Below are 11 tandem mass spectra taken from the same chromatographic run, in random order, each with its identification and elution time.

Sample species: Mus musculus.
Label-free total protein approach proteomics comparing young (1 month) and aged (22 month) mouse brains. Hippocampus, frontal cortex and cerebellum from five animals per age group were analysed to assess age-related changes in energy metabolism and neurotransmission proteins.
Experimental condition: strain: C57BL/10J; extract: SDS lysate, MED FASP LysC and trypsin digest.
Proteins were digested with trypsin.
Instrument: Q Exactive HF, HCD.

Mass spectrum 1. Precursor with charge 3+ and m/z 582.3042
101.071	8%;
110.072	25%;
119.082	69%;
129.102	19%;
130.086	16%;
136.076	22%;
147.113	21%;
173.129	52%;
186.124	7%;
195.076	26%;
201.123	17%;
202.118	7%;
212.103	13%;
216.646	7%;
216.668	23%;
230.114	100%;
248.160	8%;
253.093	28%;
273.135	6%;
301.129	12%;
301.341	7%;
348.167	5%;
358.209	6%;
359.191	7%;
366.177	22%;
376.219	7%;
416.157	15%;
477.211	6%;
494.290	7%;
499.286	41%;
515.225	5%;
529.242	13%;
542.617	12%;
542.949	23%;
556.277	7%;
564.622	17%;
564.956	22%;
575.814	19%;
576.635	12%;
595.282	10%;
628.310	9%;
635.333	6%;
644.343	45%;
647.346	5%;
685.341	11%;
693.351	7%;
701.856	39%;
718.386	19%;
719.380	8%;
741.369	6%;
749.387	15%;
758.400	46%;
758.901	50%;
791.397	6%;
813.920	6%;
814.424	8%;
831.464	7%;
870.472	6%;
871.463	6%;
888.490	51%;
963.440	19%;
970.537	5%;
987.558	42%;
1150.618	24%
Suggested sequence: TQIDHYVGIARDQTK, probability 99%
Fragment annotation: 147.113 = y1 +K, 248.160 = y2 +T, 376.219 = y3 +Q, 647.346 = y5 +RD, 718.386 = y6 +A, 831.464 = y7 +I, 888.490 = y8 +G, 987.558 = y9 +V, 1150.618 = y10 +Y, 575.814 = y10^2, 644.343 = y11^2 +H, 701.856 = y12^2 +D, 758.400 = y13^2 +I, 230.114 = b2 +TQ, 595.282 = b5 +IDH, 685.341 = b12^2, 129.102 = y1-H2O, 130.086 = y1-NH3, 358.209 = y3-H2O, 359.191 = y3-NH3, 870.472 = y8-H2O, 871.463 = y8-NH3, 970.537 = y9-NH3, 635.333 = y11-H2O^2, 813.920 = y14-NH3^2, 212.103 = b2-H2O, 202.118 = a2, 253.093 = internal DH, 273.135 = internal HY-CO, 301.129 = internal HY, 366.177 = internal IDH, 416.157 = internal DHY, 515.225 = internal DHYV, 529.242 = internal IDHY, 101.071 = imm Q, 110.072 = imm H, 136.076 = imm Y, 758.901 = y13^2 M+1, 814.424 = y14-NH3^2 M+1
RT: 43.8 min

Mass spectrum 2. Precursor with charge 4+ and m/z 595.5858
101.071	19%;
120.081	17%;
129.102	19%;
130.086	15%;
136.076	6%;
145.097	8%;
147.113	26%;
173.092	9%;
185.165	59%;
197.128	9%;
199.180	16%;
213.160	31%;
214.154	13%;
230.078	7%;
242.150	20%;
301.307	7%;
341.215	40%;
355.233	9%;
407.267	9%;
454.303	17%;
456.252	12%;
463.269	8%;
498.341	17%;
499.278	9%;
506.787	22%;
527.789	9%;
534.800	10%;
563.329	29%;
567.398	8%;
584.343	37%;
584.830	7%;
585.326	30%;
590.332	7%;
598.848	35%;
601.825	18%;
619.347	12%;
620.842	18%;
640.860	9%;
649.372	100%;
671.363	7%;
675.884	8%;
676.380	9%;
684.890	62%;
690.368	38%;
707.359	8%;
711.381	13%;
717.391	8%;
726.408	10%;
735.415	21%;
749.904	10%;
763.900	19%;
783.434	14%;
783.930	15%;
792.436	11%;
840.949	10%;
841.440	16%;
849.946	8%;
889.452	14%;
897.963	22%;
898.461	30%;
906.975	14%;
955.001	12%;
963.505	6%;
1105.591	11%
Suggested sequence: VLQLINDNTATALSYGVFRRK, probability 99%
Fragment annotation: 147.113 = y1 +K, 463.269 = y7^2, 506.787 = y8^2 +S, 563.329 = y9^2 +L, 598.848 = y10^2 +A, 649.372 = y11^2 +T, 684.890 = y12^2 +A, 735.415 = y13^2 +T, 792.436 = y14^2 +N, 849.946 = y15^2 +D, 906.975 = y16^2 +N, 963.505 = y17^2 +I, 213.160 = b2 +VL, 341.215 = b3 +Q, 454.303 = b4 +L, 129.102 = y1-H2O, 130.086 = y1-NH3, 590.332 = y10-NH3^2, 640.860 = y11-NH3^2, 675.884 = y12-H2O^2, 676.380 = y12-NH3^2, 726.408 = y13-H2O^2, 783.434 = y14-H2O^2, 840.949 = y15-H2O^2, 841.440 = y15-NH3^2, 897.963 = y16-H2O^2, 898.461 = y16-NH3^2, 955.001 = y17-NH3^2, 185.165 = a2, 145.097 = internal TA-CO, 173.092 = internal TA, 214.154 = internal LQ-CO, 230.078 = internal ND, 242.150 = internal LQ, 355.233 = internal LQL, 101.071 = imm Q, 120.081 = imm F, 136.076 = imm Y, 783.930 = y14-H2O^2 M+1
Likely interfering peptide: RGIEKPPFELPDFIK (3+), giving 407.267 = y3, 456.252 = b4, 619.347 = y5, 1105.591 = y9
RT: 89.7 min

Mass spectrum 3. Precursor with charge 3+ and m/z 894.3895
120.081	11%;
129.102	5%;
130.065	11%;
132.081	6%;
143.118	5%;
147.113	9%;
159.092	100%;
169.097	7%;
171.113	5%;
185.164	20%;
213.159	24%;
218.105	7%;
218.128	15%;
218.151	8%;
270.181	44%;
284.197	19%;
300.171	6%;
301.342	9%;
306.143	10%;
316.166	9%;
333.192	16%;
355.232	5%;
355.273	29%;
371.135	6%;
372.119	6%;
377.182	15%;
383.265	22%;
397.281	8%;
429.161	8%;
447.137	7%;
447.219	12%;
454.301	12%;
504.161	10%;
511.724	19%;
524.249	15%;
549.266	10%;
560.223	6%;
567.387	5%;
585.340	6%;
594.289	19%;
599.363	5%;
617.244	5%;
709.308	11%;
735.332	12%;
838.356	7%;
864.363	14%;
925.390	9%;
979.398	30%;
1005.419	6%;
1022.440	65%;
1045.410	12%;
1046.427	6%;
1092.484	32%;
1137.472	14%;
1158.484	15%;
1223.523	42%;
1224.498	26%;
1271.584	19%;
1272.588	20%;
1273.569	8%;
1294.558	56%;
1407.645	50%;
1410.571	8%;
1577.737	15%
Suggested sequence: EPPAFGPMCDLLWSDPSEDFGNEK, probability 99%
Fragment annotation: 147.113 = y1 +K, 447.219 = y4 +GNE, 594.289 = y5 +F, 709.308 = y6 +D, 838.356 = y7 +E, 925.390 = y8 +S, 1022.440 = y9 +P, 511.724 = y9^2, 1137.472 = y10 +D, 1224.498 = y11 +S, 1410.571 = y12 +W, 1045.410 = b10, 1158.484 = b11 +L, 1271.584 = b12 +L, 129.102 = y1-H2O, 1005.419 = y9-NH3, 306.143 = b3-H2O, 377.182 = b4-H2O, 524.249 = b5-H2O, 316.166 = internal PAF, 429.161 = internal DPSE, 447.137 = internal PMCD, 560.223 = internal PMCDL, 120.081 = imm F, 159.092 = imm W, 1272.588 = b12 M+1
RT: 105.4 min

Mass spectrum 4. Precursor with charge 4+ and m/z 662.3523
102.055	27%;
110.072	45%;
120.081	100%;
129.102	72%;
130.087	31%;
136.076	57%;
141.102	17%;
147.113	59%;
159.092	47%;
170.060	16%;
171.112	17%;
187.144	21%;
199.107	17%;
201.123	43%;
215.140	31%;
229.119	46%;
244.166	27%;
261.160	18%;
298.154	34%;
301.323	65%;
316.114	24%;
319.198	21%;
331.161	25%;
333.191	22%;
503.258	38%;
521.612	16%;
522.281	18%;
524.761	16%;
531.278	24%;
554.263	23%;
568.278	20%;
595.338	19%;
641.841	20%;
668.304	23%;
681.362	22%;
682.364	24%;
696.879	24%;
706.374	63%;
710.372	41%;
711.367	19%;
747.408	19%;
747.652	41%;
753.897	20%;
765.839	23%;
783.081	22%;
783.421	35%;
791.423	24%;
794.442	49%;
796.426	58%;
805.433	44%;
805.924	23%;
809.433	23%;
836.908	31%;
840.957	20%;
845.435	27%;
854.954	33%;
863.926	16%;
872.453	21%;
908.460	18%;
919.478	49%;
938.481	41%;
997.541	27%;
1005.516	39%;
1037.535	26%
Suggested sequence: IWAREILDSRGNPTVEVDLYTAK, probability 99%
Fragment annotation: 147.113 = y1 +K, 319.198 = y3 +TA, 595.338 = y5 +LY, 710.372 = y6 +D, 809.433 = y7 +V, 938.481 = y8 +E, 1037.535 = y9 +V, 521.612 = y14^3, 783.081 = y21^3, 997.541 = b8, 706.374 = b12^2, 805.433 = b14^2 +PT, 854.954 = b15^2 +V, 919.478 = b16^2 +E, 129.102 = y1-H2O, 130.087 = y1-NH3, 201.123 = y2-NH3, 791.423 = y7-H2O, 796.426 = b14-H2O^2, 102.055 = imm E, 136.076 = imm Y, 159.092 = imm W, 783.421 = y21^3 M+1
RT: 86.7 min

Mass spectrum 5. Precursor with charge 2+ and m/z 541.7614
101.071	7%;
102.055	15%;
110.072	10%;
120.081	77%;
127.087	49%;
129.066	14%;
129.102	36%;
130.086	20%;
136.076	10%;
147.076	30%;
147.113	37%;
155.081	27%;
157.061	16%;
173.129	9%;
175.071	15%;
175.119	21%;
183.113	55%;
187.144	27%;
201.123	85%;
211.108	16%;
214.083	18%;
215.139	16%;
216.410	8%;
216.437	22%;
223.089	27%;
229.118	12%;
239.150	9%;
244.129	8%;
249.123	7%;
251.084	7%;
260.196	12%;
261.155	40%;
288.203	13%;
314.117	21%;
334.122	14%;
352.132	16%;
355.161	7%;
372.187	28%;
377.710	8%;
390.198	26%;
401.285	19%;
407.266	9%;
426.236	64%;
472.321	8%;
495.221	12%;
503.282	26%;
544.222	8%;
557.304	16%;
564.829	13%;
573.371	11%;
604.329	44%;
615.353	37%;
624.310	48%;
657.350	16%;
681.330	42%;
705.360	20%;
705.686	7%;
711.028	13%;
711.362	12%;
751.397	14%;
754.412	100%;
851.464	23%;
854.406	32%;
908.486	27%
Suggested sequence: EVCFTIENK, probability 99%
Fragment annotation: 147.113 = y1 +K, 261.155 = y2 +N, 390.198 = y3 +E, 503.282 = y4 +I, 604.329 = y5 +T, 751.397 = y6 +F, 854.406 = y7 +C, 229.118 = b2 +EV, 129.102 = y1-H2O, 130.086 = y1-NH3, 244.129 = y2-NH3, 372.187 = y3-H2O, 211.108 = b2-H2O, 314.117 = b3-H2O, 102.055 = a1, 201.123 = a2, 334.122 = internal CFT-H2O, 352.132 = internal CFT, 120.081 = imm F
RT: 58.2 min

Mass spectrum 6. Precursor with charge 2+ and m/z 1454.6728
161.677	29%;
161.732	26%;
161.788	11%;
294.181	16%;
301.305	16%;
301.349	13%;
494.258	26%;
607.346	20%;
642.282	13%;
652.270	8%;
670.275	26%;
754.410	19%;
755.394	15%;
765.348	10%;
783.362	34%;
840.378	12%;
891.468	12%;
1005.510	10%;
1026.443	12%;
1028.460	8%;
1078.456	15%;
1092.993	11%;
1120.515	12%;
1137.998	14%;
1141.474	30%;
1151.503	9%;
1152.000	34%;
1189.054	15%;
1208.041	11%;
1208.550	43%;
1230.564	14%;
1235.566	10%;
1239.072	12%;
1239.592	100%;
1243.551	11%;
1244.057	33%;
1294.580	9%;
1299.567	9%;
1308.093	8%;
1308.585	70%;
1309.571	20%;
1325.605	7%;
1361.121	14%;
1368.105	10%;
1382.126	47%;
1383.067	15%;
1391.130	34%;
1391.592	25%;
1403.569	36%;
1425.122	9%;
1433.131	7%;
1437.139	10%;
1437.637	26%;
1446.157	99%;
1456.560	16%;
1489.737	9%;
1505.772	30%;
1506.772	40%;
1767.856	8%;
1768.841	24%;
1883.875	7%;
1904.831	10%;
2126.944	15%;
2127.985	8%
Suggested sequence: STAGDTHLGGEDFDNRMVNHFIAEFK, probability 99%
Fragment annotation: 294.181 = y2 +FK, 494.258 = y4 +AE, 607.346 = y5 +I, 754.410 = y6 +F, 891.468 = y7 +H, 1005.510 = y8 +N, 1505.772 = y12, 1767.856 = y14 +FD, 1239.072 = y21^2, 670.275 = b7, 783.362 = b8 +L, 840.378 = b9 +G, 1026.443 = b11 +GE, 1141.474 = b12 +D, 1403.569 = b14 +FD, 1151.503 = b21^2, 1208.041 = b22^2 +I, 1243.551 = b23^2 +A, 1308.093 = b24^2 +E, 1230.564 = y21-NH3^2, 652.270 = b7-H2O, 765.348 = b8-H2O, 1299.567 = b24-NH3^2, 642.282 = a7, 1446.157 = precursor-NH3^2, 1506.772 = y12 M+1
RT: 88.7 min

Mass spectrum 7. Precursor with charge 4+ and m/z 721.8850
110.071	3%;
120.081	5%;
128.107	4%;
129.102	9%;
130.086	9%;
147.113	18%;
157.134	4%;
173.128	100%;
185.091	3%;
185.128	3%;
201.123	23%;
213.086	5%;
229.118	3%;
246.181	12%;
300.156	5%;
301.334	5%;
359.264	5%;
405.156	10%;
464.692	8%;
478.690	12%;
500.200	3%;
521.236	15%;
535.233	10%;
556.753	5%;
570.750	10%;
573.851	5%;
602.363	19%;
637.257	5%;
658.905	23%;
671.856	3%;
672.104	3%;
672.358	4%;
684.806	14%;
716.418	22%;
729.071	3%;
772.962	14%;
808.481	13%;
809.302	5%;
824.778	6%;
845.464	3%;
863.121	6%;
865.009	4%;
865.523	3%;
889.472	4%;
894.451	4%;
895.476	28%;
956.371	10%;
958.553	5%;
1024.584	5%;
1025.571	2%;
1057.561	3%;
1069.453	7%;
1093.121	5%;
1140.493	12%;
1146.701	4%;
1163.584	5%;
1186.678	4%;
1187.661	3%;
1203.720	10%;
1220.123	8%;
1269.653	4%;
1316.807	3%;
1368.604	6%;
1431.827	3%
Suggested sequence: SIPDGTEHGDFLALDLGGTNFRVLLVK, probability 99%
Fragment annotation: 147.113 = y1 +K, 246.181 = y2 +V, 359.264 = y3 +L, 1146.701 = y10, 573.851 = y10^2, 1203.720 = y11 +G, 602.363 = y11^2, 1316.807 = y12 +L, 658.905 = y12^2, 1431.827 = y13 +D, 716.418 = y13^2, 772.962 = y14^2 +L, 808.481 = y15^2 +A, 1024.584 = y19^2, 729.071 = y20^3 +H, 824.778 = y23^3 +GTE, 863.121 = y24^3 +D, 895.476 = y25^3 +P, 671.856 = y25^4, 201.123 = b2 +SI, 129.102 = y1-H2O, 130.086 = y1-NH3, 173.128 = a2, 157.134 = internal LA-CO, 185.091 = internal PD-CO, 185.128 = internal LA, 213.086 = internal PD, 229.118 = internal LD, 300.156 = internal ALD, 500.200 = internal PDGTE, 637.257 = internal PDGTEH, 110.071 = imm H, 120.081 = imm F, 672.104 = y25^4 M+1, 672.358 = y25^4 M+2
RT: 104.6 min

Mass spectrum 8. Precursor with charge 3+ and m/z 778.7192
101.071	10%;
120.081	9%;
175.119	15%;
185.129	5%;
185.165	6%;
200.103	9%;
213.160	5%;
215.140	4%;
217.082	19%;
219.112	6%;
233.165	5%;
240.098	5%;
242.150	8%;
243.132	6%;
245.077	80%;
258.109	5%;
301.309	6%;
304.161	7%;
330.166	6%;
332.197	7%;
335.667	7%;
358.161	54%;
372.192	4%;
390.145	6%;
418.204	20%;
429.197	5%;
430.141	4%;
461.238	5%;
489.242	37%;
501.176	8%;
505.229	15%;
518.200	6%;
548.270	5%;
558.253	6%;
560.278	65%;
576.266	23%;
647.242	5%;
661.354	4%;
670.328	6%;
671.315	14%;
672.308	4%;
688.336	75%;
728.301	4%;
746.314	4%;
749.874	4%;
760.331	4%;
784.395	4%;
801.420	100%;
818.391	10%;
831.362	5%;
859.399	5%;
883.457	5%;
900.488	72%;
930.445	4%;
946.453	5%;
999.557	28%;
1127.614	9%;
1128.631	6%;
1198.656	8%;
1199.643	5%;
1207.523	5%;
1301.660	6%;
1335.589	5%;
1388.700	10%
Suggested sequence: DELFALEQSCAQVVLQAANER, probability 99%
Fragment annotation: 175.119 = y1 +R, 304.161 = y2 +E, 418.204 = y3 +N, 489.242 = y4 +A, 560.278 = y5 +A, 688.336 = y6 +Q, 801.420 = y7 +L, 900.488 = y8 +V, 999.557 = y9 +V, 1127.614 = y10 +Q, 1198.656 = y11 +A, 1301.660 = y12 +C, 1388.700 = y13 +S, 245.077 = b2 +DE, 358.161 = b3 +L, 505.229 = b4 +F, 576.266 = b5 +A, 818.391 = b7 +LE, 946.453 = b8 +Q, 1207.523 = b11 +SCA, 1335.589 = b12 +Q, 670.328 = y6-H2O, 671.315 = y6-NH3, 335.667 = y6-H2O^2, 784.395 = y7-NH3, 883.457 = y8-NH3, 749.874 = y14-H2O^2, 558.253 = b5-H2O, 217.082 = a2, 330.166 = a3, 548.270 = a5, 185.129 = internal AL, 185.165 = internal VL-CO, 200.103 = internal AQ, 213.160 = internal VL, 215.140 = internal EL-CO, 219.112 = internal FA, 240.098 = internal EQ-H2O, 242.150 = internal LQ, 243.132 = internal EL, 258.109 = internal EQ, 332.197 = internal LFA, 390.145 = internal QSCA, 461.238 = internal ELFA, 101.071 = imm Q, 120.081 = imm F
RT: 105.9 min

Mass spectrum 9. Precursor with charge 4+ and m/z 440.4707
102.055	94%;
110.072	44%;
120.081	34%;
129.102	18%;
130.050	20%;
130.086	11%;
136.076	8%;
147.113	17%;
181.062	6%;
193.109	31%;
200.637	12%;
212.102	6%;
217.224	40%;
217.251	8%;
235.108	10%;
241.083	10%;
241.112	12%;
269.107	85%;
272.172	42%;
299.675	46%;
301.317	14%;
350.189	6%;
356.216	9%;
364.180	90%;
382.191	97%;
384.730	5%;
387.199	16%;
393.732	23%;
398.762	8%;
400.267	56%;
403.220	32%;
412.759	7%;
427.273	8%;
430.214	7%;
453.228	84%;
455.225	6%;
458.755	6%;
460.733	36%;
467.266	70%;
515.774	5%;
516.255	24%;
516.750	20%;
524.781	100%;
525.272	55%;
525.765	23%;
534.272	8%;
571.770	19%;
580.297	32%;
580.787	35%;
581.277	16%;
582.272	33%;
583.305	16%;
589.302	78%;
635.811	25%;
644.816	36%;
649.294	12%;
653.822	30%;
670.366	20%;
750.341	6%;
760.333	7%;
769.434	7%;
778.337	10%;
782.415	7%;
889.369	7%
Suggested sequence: HMLAEEDFTREPRK, probability 99%
Fragment annotation: 147.113 = y1 +K, 400.267 = y3 +PR, 200.637 = y3^2, 393.732 = y6^2 +TRE, 467.266 = y7^2 +F, 524.781 = y8^2 +D, 350.189 = y8^3, 589.302 = y9^2 +E, 653.822 = y10^2 +E, 269.107 = b2 +HM, 382.191 = b3 +L, 453.228 = b4 +A, 582.272 = b5 +E, 129.102 = y1-H2O, 130.086 = y1-NH3, 769.434 = y6-NH3, 384.730 = y6-H2O^2, 458.755 = y7-NH3^2, 515.774 = y8-H2O^2, 580.297 = y9-H2O^2, 580.787 = y9-NH3^2, 644.816 = y10-H2O^2, 364.180 = b3-H2O, 241.112 = a2, 387.199 = internal TRE, 102.055 = imm E, 110.072 = imm H, 120.081 = imm F
RT: 35.9 min

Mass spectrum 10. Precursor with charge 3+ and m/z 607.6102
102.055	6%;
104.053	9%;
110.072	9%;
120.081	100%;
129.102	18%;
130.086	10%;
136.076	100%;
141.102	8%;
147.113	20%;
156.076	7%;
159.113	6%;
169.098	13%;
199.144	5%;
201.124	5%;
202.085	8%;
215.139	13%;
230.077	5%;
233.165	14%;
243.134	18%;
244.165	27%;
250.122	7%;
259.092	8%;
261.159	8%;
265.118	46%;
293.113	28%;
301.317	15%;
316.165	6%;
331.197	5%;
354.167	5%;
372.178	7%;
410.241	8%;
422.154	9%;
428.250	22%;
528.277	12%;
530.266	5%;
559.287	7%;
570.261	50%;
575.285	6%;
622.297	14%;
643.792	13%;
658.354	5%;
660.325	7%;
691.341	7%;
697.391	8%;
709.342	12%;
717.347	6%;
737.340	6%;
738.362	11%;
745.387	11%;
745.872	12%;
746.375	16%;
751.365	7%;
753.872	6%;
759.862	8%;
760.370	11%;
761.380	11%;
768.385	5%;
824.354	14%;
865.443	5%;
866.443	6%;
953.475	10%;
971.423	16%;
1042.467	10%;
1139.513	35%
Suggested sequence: YEELFPAFSDSRECK, probability 99%
Fragment annotation: 147.113 = y1 +K, 250.122 = y2 +C, 622.297 = y5 +SRE, 824.354 = y7 +SD, 971.423 = y8 +F, 1042.467 = y9 +A, 1139.513 = y10 +P, 570.261 = y10^2, 643.792 = y11^2 +F, 293.113 = b2 +YE, 422.154 = b3 +E, 129.102 = y1-H2O, 130.086 = y1-NH3, 265.118 = a2, 141.102 = internal PA-CO, 169.098 = internal PA, 215.139 = internal EL-CO, 233.165 = internal LF-CO, 243.134 = internal EL, 259.092 = internal EE, 261.159 = internal LF, 316.165 = internal FPA, 354.167 = internal EEL-H2O, 372.178 = internal EEL, 102.055 = imm E, 120.081 = imm F, 136.076 = imm Y
RT: 76.3 min

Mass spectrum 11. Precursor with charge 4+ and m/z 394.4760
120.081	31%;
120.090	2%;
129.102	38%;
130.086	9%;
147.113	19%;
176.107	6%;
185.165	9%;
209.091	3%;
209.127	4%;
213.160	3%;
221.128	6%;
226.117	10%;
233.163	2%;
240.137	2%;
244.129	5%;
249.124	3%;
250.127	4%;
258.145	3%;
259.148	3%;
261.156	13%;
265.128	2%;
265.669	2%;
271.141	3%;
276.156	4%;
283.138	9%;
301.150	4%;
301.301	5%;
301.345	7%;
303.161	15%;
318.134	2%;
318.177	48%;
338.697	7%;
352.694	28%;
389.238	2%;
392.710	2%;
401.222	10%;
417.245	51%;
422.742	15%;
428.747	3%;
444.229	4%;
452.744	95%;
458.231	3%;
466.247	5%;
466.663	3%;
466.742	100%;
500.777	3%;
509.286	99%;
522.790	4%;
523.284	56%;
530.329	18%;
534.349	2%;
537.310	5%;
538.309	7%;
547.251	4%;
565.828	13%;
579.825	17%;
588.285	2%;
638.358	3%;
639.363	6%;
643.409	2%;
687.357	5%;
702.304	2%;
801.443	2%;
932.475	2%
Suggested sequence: RYERVPMILVGNK, probability 99%
Fragment annotation: 147.113 = y1 +K, 261.156 = y2 +N, 318.177 = y3 +G, 417.245 = y4 +V, 209.127 = y4^2, 530.329 = y5 +L, 265.669 = y5^2, 643.409 = y6 +I, 303.161 = b4^2, 352.694 = b5^2 +V, 801.443 = b6 +P, 401.222 = b6^2, 932.475 = b7 +M, 466.742 = b7^2, 523.284 = b8^2 +I, 579.825 = b9^2 +L, 129.102 = y1-H2O, 130.086 = y1-NH3, 244.129 = y2-NH3, 301.150 = y3-NH3, 588.285 = b4-NH3, 687.357 = b5-NH3, 392.710 = b6-NH3^2, 458.231 = b7-NH3^2, 185.165 = internal LV-CO, 213.160 = internal LV, 271.141 = internal VGN
RT: 56.3 min